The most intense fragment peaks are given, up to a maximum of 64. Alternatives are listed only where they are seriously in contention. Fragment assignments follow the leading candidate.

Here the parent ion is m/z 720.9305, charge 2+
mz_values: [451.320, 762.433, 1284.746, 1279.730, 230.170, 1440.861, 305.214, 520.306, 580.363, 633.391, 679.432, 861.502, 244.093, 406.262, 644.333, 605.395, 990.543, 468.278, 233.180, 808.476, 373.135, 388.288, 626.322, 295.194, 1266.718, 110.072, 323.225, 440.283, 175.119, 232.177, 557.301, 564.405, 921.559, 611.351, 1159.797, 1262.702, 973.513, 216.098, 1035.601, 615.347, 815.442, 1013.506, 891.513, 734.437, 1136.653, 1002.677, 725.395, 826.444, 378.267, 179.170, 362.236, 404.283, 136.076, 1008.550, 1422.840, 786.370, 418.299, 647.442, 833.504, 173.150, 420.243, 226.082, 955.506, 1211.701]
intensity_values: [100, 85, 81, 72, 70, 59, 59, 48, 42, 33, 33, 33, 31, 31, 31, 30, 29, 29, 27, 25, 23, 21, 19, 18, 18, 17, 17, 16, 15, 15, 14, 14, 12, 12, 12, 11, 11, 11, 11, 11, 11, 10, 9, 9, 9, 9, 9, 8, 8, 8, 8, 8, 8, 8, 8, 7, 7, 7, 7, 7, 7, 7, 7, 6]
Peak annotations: 451.32 (y1+) | 580.36 (y2+) | 679.43 (y3+) | 808.48 (y4+) | 921.56 (y5+) | 1035.60 (y6+) | 406.26 (b1+) | 520.31 (b2+) | 633.39 (b3+) | 762.43 (b4+) | 861.50 (b5+) | 990.54 (b6+) | 973.51 (b6-NH3+) | 378.27 (a1+) | 605.40 (a3+) | 734.44 (a4+) | 833.50 (a5+) | 1440.86 (prec+) | 305.21 (whole tag)
Ranked matches:
  [TMTpro]-TNIEVEK[TMTpro] (prob. 0.99)
Mods: a TMTpro tag on the N-terminus and a TMTpro tag on K7
Chemical formula: C51[13C]14H111N11[15N]4O20
Calculated monoisotopic mass: 1439.8481 Da
Error: -1.1 ppm
Intensity explained: 46%
From protein: Titin (TTN, Q8WZ42)
Neutral mass: 1439.846 Da

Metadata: The specimen is from Homo sapiens. The peptides come from proteins digested with trypsin. Measurements were performed with Q Exactive HF-X as the instrument. The software merged each recognised isotope cluster into one peak at charge 1.